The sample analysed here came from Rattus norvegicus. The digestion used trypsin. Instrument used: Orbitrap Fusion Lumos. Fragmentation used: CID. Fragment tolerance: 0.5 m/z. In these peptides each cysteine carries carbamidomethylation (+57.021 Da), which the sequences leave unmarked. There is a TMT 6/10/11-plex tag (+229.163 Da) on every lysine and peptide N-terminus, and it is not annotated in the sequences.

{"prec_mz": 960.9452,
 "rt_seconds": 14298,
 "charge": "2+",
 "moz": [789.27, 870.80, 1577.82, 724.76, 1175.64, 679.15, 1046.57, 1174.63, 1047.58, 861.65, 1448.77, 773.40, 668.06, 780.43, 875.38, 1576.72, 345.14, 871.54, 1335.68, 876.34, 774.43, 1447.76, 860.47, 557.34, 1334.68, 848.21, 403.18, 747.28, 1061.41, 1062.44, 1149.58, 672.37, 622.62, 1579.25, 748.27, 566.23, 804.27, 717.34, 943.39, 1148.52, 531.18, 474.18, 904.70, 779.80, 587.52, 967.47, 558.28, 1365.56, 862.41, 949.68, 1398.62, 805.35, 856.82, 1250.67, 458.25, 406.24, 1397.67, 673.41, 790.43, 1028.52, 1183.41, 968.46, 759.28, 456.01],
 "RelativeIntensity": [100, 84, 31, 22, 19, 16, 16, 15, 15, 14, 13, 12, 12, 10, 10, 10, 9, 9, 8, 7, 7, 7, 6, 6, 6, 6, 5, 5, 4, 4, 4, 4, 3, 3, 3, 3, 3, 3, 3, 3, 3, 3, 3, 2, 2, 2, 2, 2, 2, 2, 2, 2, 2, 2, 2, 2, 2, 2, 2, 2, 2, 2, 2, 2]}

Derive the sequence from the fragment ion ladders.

Charge 2+ and m/z 960.9452 put the neutral mass of the precursor at 1919.876 Da.

The y series goes from the C-terminus, and its starting value is water plus a proton (19.018):
y2 345.14: +326.12 = possibly Y + Y
y3 474.18: +129.04 = E
y5 747.28: +273.10 = maybe C(+57.02) + L/I, or S + W; order not shown
y6 875.38: +128.10 = Q
y7 1061.41: +186.03 = W
y8 1148.52: +87.11 = S
The last y ion falls 772.36 short of MH+, which corresponds to maybe K(+229.16) + W, after taking off the terminal +229.16; order not shown

In the b series, reading runs from the N-terminus and begins at a proton (1.007):
b2 458.25: +457.24 = maybe D + L/I, or E + V, or M + P, or N + N, after taking off the terminal +229.16; order not shown
b3 557.34: +99.09 = V
b4 672.37: +115.03 = D
b5 773.40: +101.03 = T
b6 860.47: +87.07 = S
b7 1046.57: +186.10 = W
b8 1174.63: +128.06 = Q
b9 1334.68: +160.05 = C(+57.02)
b10 1447.76: +113.08 = L/I
b11 1576.72: +128.96 = E
Last b ion to whole peptide (MH+, less water): 326.15 = possibly Y + Y

These steps get as far as {457.24}VDTSWQCLE{326.12}, leaving the gaps open. Any L could be I.

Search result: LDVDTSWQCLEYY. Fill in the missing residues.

[TMT6plex]-LD accounts for the 457.24 gap (calc. 457.274).
YY accounts for the 326.12 gap (calc. 326.127).
The whole peptide comes to 1919.881 Da, against 1919.876 measured.

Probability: 99%
Assigned peaks: 345.14 y2, 474.18 y3, 747.28 y5, 875.38 y6, 1061.41 y7, 1148.52 y8, 458.25 b2, 557.34 b3, 672.37 b4, 773.40 b5, 860.47 b6, 1046.57 b7, 1174.63 b8, 1334.68 b9, 1447.76 b10, 1576.72 b11, 1028.52 b7-H2O, 558.28 b3 isotope, 673.41 b4 isotope, 774.43 b5 isotope